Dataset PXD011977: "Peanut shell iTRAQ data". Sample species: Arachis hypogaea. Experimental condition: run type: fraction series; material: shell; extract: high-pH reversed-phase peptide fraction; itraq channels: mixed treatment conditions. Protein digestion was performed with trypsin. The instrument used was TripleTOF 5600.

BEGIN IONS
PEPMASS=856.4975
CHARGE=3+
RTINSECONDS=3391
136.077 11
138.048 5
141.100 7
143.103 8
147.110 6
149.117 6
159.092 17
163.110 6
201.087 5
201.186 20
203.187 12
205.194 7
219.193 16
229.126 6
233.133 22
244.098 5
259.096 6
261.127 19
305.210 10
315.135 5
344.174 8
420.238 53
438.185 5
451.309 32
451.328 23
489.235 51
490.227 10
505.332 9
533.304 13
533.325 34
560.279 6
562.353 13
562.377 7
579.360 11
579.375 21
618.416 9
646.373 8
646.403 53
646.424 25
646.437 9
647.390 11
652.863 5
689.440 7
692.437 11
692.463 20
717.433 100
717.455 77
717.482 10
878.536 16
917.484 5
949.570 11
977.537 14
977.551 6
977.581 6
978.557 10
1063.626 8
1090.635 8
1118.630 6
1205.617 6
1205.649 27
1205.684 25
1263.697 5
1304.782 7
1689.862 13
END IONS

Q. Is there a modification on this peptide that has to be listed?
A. Yes, the peptide is modified: an iTRAQ 8-plex tag on the N-terminus and an iTRAQ 8-plex tag on K17.

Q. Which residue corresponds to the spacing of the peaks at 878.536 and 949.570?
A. The distance between the peaks is 71.034, which fits the residue mass of alanine (A), 71.037.

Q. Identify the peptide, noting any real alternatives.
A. [iTRAQ8plex]-DILAPYLDVAENAWLQK[iTRAQ8plex] [very strong]

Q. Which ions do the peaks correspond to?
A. 136.077 immonium Y | 159.092 immonium W | 305.210 intact tag | 420.238 b1 | 489.235 int PYLD | 505.332 a2 | 533.325 b2 | 562.353 y2-NH3 | 579.375 y2 | 618.416 a3 | 646.403 b3 | 692.463 y3 | 717.455 b4 | 878.536 y4 | 917.484 y13-NH3^2 | 949.570 y5 | 977.551 b6 | 1063.626 y6 | 1090.635 b7 | 1205.684 b8 | 1263.697 y8

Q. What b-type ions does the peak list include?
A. b1, b2, b3, b4, b6, b7 and b8.

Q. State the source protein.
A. Xaa-Pro aminopeptidase P (Ahy_B05g079414, A0A444Z9S5), residues 656 to 672.